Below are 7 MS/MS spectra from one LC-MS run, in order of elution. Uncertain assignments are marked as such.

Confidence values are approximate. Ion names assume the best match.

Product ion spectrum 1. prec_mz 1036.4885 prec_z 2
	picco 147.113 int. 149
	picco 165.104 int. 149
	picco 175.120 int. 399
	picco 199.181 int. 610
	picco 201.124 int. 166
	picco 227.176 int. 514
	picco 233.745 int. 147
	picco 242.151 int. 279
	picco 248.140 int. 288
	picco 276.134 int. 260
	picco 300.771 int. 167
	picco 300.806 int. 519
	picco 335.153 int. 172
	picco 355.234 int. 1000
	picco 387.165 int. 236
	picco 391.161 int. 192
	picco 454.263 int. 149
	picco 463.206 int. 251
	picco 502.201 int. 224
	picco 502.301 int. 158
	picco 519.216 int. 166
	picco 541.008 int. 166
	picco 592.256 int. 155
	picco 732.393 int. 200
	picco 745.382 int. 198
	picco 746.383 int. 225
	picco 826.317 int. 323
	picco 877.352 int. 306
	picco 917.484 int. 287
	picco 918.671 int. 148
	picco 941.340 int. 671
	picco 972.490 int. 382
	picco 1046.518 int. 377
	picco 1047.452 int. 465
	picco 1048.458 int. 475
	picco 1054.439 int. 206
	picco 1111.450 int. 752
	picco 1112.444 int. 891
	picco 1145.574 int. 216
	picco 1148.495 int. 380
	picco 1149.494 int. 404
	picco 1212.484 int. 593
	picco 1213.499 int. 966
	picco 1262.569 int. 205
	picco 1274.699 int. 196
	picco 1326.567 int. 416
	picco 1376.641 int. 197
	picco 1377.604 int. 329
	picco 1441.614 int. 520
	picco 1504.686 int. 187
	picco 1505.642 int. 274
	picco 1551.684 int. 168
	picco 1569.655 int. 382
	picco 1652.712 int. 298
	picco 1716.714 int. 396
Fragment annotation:
- 175.12: y1 +R
- 335.15: y2 +C[Carbamidomethyl]
- 463.21: y3 +Q
- 592.26: y4 +E
- 826.32: y6 +SM[Oxidation]
- 941.34: y7 +D
- 1054.44: y8 +I
- 1111.45: y9 +G
- 1212.48: y10 +T
- 227.18: b2 +LL
- 355.23: b3 +Q
- 502.30: b4 +F
- 745.38: b6 +QD
- 877.35: y7-64
- 1047.45: y9-64
- 1148.50: y10-64
- 199.18: a2
- 391.16: internal-FQD
- 519.22: internal-QFQD
- 746.38: b6 iso1
- 1048.46: y9-64 iso1
- 1112.44: y9 iso1
- 1149.49: y10-64 iso1
Hits:
* LLQFQDLTGIDSM[Oxidation]EQC[Carbamidomethyl]R picked at isotope +2 (more likely than not, 65%)
* LLQFQ[Deamidated]DLTGIDSM[Oxidation]EQC[Carbamidomethyl]R picked at isotope +1 (less likely, 30%)

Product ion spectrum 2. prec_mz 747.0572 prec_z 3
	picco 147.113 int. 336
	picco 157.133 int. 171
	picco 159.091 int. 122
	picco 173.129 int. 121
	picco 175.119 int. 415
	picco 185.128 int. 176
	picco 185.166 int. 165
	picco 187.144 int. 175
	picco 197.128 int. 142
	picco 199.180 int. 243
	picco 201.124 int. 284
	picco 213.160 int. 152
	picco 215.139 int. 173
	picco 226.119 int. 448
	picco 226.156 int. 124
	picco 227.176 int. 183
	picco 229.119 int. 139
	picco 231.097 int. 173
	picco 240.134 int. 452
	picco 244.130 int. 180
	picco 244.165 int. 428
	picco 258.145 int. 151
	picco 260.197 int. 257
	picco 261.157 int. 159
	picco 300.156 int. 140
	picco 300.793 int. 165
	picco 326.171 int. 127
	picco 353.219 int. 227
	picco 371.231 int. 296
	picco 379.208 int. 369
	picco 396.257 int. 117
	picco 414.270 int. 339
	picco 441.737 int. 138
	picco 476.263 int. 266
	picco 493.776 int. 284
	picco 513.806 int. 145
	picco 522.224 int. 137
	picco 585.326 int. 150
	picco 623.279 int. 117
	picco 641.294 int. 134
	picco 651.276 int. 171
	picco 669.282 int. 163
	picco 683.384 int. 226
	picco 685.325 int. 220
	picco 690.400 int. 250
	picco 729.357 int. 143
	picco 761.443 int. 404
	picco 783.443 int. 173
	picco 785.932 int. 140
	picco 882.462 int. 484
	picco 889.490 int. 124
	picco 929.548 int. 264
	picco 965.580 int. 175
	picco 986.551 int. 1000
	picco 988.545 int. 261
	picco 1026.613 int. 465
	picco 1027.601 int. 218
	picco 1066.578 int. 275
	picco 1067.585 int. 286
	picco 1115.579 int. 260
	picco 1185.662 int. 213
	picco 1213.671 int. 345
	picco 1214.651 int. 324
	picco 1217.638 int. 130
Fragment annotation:
- 147.11: y1 +K
- 260.20: y2 +I
- 476.26: y4 +SE
- 690.40: y6 +TI
- 761.44: y7 +A
- 889.49: y8 +Q
- 986.55: y9 +P
- 493.78: y9^2+
- 1115.58: y10 +E
- 1214.65: y11 +V
- 785.93: y14^2+ +LDK
- 258.15: b2 +EK
- 371.23: b3 +L
- 522.22: b4 +C[Trioxidation]
- 669.28: b5 +F
- 882.46: b15^2+
- 240.13: b2-18
- 353.22: b3-18
- 651.28: b5-18
- 641.29: a5
- 326.17: internal-VEP
Hits:
* EKLC[Trioxidation]FLDKVEPQATISEIK (highly likely, 90%)
Mods: trioxidation on C4
Mass error: +2.0 ppm
Intensity explained: 39%
Bond coverage: 13 of 18
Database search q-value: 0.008
Order taken from the database: E1-K2, L6-K8, T14-I15, S16-E17

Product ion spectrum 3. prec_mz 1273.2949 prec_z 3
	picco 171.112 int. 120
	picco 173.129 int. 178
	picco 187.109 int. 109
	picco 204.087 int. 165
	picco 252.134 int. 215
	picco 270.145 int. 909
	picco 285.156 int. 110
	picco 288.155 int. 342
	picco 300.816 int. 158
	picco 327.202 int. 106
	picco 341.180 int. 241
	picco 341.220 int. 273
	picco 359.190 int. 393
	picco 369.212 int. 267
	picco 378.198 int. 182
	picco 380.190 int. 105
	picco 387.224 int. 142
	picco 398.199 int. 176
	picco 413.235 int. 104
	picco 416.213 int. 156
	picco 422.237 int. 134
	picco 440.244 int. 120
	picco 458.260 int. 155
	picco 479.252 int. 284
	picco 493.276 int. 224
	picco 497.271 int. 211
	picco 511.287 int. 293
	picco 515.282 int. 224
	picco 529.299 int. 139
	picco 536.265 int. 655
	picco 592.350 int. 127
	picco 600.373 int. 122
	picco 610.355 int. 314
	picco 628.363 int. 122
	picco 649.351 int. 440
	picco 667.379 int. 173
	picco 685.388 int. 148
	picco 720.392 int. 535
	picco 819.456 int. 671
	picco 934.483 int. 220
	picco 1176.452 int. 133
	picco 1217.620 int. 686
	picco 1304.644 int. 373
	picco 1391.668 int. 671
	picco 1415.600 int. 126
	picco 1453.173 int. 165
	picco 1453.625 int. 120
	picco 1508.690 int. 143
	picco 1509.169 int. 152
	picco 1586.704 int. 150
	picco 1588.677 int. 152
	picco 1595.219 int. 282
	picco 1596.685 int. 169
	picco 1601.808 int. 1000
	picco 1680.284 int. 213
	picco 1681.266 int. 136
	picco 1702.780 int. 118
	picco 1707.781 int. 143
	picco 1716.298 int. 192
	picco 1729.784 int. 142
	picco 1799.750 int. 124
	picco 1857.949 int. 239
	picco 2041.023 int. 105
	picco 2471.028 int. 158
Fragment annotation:
- 378.20: y4
- 479.25: y5 +T
- 536.27: y6 +G
- 649.35: y7 +L
- 720.39: y8 +A
- 819.46: y9 +V
- 934.48: y10 +D
- 1217.62: y12 +PW
- 1304.64: y13 +S
- 1391.67: y14 +S
- 1601.81: y16 +PI
- 1857.95: y18 +KQ
- 1453.17: y29^2+
- 1595.22: y32^2+ +GVQ
- 1680.28: y34^2+ +GI
- 187.11: b2 +VS
- 288.16: b3 +T
- 387.22: b4 +V
- 458.26: b5 +A
- 515.28: b6 +G
- 628.36: b7 +I
- 685.39: b8 +G
- 1508.69: y30-17^2+
- 1586.70: y32-17^2+
- 270.15: b3-18
- 369.21: b4-18
- 440.24: b5-18
- 497.27: b6-18
- 610.36: b7-18
- 667.38: b8-18
- 600.37: a7
- 171.11: internal-VA
- 285.16: internal-GVQ
- 327.20: internal-GIGV
- 341.22: internal-VAGI
- 359.19: internal-STVA
Hits:
* VSTVAGIGVQGTDTEGGEEGDKQPISSPWDVALGTSGSK picked at isotope +1 (highly likely, 90%)
Mods: none
Intensity explained: 72%
Bond coverage: 20 of 38
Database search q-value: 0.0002
Order taken from the database: V1-S2, V9-Q10, G11-D21, K22-Q23, P24-I25, P28-W29, S36-K39

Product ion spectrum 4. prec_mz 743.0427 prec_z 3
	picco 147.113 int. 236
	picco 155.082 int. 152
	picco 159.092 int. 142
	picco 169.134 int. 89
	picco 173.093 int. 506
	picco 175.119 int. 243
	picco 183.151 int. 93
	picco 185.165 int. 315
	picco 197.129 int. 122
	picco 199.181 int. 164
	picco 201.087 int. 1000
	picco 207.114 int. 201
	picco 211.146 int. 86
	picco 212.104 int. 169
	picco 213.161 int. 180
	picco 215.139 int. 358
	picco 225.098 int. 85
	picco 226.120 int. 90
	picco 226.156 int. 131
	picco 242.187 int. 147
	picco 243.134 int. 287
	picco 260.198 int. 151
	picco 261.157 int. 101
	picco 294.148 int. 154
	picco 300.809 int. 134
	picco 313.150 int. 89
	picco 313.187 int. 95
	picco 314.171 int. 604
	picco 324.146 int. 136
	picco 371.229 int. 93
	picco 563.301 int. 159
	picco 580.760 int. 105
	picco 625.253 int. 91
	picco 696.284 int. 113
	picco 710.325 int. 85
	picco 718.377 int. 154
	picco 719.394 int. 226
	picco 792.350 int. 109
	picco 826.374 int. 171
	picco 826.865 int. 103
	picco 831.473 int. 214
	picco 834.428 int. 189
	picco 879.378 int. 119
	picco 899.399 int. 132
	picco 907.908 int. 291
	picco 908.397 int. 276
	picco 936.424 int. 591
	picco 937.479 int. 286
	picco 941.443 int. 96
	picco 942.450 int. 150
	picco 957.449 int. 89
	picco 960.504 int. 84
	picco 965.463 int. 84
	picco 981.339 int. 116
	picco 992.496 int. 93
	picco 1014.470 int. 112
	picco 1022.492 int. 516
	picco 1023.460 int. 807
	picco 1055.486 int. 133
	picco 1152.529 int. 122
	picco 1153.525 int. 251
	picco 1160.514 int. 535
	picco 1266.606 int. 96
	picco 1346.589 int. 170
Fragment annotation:
- 147.11: y1 +K
- 260.20: y2 +L
- 563.30: y5 +TSD
- 719.39: y7 +GV
- 834.43: y8 +D
- 965.46: y9 +M
- 1022.49: y10 +G
- 1153.53: y11 +M
- 1266.61: y12 +I
- 992.50: y18^2+
- 243.13: b2 +LE
- 960.50: b8
- 242.19: y2-18
- 215.14: a2
- 313.19: internal-PSK
- 718.38: internal-PSKEYL
Hits:
* LEPSKEYLIMGMDGVTSDLK picked at isotope +1 (almost certain, 98%)
Mods: none
Intensity explained: 24%
Bond coverage: 10 of 19
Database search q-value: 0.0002
Order taken from the database: L1-E2, P3-L8, G14-V15, T16-D18

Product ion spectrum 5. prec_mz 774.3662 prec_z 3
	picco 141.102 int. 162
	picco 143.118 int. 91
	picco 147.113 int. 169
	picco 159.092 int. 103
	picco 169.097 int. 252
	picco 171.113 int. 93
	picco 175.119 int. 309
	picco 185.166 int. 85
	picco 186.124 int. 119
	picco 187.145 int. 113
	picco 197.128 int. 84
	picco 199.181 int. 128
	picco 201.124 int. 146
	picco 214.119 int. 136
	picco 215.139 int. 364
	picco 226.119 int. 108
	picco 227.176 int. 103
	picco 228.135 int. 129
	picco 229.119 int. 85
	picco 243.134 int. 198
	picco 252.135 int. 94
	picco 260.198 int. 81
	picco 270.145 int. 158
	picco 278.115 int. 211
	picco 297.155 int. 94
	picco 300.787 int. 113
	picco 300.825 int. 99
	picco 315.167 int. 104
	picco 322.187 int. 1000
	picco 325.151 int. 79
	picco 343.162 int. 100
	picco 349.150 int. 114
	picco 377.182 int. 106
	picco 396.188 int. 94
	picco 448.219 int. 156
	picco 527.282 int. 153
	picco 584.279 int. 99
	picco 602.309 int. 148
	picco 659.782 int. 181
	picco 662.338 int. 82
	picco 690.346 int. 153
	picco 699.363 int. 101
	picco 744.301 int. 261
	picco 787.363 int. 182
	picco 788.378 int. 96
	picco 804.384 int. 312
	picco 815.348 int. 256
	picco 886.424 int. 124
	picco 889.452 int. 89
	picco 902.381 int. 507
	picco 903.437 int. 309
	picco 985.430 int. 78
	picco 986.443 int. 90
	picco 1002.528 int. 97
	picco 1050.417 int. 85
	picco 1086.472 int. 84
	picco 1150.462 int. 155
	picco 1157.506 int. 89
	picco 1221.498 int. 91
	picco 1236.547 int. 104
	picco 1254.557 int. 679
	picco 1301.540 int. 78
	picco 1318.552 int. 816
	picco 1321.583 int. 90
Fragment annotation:
- 175.12: y1 +R
- 322.19: y2 +F
- 584.28: y4 +FD
- 744.30: y5 +C[Carbamidomethyl]
- 815.35: y6 +A
- 902.38: y7 +S
- 1150.46: y9 +TM[Oxidation]
- 1221.50: y10 +A
- 1318.55: y11 +P
- 659.78: y11^2+
- 243.13: b2 +LE
- 527.28: b6
- 690.35: b7 +Y
- 804.38: b8 +N
- 1002.53: b10 +VV
- 1086.47: y9-64
- 1157.51: y10-64
- 1254.56: y11-64
- 1301.54: y11-17
- 787.36: b8-17
- 886.42: b9-17
- 215.14: a2
- 141.10: internal-PA-28
- 143.12: internal-VA-28
- 169.10: internal-PA
- 171.11: internal-VA
- 186.12: internal-NV-28
- 197.13: internal-VP
- 214.12: internal-NV
- 228.14: internal-GVA
- 252.14: internal-PAT-18
- 270.15: internal-PAT
- 278.12: internal-YN
- 343.16: internal-EGGV
- 349.15: internal-AYN
- 377.18: internal-YNV
- 448.22: internal-VAYN
Hits:
* LEGGVAYNVVPATM[Oxidation]SAC[Carbamidomethyl]FDFR picked at isotope +1 (almost certain, 99%)
Mods: oxidation on M14 and carbamidomethylation on C17
Intensity explained: 73%
Bond coverage: 13 of 20
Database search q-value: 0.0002
Order taken from the database: L1-E2, G3-A6, T13-M14, F18-D19

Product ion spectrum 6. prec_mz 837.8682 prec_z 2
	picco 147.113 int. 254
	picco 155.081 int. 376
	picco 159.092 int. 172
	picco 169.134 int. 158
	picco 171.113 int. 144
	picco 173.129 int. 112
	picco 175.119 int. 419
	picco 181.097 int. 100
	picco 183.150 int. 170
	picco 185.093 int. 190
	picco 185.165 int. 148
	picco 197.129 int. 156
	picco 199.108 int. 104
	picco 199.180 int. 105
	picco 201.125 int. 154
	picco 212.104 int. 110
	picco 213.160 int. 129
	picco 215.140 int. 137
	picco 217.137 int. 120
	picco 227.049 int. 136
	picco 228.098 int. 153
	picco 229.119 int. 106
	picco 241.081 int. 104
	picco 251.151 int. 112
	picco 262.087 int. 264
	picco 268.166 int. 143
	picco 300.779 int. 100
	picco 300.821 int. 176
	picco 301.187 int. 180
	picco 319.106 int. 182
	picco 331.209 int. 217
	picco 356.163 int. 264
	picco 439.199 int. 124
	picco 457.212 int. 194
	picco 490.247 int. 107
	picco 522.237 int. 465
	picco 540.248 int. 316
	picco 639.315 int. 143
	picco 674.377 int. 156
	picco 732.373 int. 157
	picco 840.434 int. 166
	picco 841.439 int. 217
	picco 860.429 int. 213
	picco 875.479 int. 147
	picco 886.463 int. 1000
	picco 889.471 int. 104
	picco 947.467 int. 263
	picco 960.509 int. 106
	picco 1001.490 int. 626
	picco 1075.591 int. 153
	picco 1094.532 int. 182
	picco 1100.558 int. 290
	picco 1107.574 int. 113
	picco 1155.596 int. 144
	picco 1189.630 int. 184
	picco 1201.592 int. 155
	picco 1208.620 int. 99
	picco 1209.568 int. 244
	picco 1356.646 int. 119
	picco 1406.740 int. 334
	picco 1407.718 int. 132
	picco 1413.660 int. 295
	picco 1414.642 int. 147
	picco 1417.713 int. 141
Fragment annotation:
- 147.11: y1 +K
- 490.25: y4 +DIS[Formyl]
- 732.37: y6 +LE
- 860.43: y8 +GA
- 947.47: y9 +S
- 1094.53: y10 +F
- 1209.57: y11 +D
- 1356.65: y12 +F
- 1413.66: y13 +G
- 262.09: b2 +TC[Carbamidomethyl]
- 319.11: b3 +G
Hits:
* TC[Carbamidomethyl]GFDFSGALEDIS[Formyl]K (highly likely, 85%)
* something else (less likely, 15%)
Mods: carbamidomethylation on C2 and formylation on S14
Mass error: -1.5 ppm
Intensity explained: 18%
Bond coverage: 9 of 14
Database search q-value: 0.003
Order taken from the database: T1-C2, G8-A9, L10-E11, D12-S14

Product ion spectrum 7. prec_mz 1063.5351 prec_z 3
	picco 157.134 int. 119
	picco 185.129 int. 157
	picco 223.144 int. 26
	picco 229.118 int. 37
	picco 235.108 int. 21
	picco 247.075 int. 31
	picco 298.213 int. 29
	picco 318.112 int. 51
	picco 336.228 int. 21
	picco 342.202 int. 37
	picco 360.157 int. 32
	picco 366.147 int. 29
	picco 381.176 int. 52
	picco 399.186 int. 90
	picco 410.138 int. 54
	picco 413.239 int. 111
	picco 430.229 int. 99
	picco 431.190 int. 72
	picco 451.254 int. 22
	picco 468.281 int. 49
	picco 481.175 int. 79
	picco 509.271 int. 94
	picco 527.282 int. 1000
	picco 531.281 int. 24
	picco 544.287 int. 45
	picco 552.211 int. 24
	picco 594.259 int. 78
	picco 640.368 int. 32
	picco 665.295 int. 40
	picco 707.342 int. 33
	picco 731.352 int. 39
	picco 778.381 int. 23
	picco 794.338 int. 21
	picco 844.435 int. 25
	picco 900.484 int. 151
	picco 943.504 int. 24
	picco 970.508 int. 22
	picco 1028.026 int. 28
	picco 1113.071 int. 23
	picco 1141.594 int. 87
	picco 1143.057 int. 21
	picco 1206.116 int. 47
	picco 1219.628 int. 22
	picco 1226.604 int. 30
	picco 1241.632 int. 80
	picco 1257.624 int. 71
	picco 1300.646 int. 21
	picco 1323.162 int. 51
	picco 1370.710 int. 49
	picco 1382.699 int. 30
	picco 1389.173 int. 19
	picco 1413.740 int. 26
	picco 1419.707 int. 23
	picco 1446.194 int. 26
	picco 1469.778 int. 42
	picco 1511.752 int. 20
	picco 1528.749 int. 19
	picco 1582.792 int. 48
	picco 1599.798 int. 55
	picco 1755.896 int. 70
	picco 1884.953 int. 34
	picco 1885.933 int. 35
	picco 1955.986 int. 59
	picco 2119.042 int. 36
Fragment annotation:
- 430.23: y4
- 527.28: y5 +P
- 640.37: y6 +I
- 900.48: y8 +PY
- 1257.62: y10 +H[Carbamidomethyl]Y
- 1370.71: y11 +L
- 1469.78: y12 +V
- 970.51: y16^2+
- 1028.03: y17^2+ +D
- 1113.07: y19^2+ +VA
- 1141.59: y20^2+ +G
- 1206.12: y21^2+ +E
- 1241.63: y22^2+ +A
- 1323.16: y23^2+ +Y
- 1446.19: y25^2+ +DM
- 185.13: b2 +AL
- 298.21: b3 +I
- 413.24: b4 +D
- 544.29: b5 +M
- 707.34: b6 +Y
- 778.38: b7 +A
- 509.27: y5-18
- 1419.71: b25-18^2+
- 157.13: a2
- 229.12: internal-ID
- 235.11: internal-YA
- 247.08: internal-DM
- 342.20: internal-LID
- 360.16: internal-IDM
- 366.15: internal-MYA
- 381.18: internal-PPGE
- 410.14: internal-DMY
- 481.18: internal-DMYA
Hits:
* ALIDMYAEGVADLDEIVLH[Carbamidomethyl]YPYIPPGEK (more likely than not, 75%)
* something else (less likely, 25%)

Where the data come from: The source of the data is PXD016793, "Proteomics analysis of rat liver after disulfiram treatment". organism=Rattus norvegicus. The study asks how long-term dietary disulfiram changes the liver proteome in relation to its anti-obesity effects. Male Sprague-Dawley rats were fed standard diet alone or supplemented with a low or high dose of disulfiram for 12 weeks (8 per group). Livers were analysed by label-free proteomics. Conditions of this sample: strain: Sprague-Dawley; material: liver; treatment: disulfiram; dose: 100 mg/kg body weight; medium: standard diet; time: 12 weeks. For digestion, trypsin was used. Spectra were acquired by HCD fragmentation; the instrument was Q Exactive.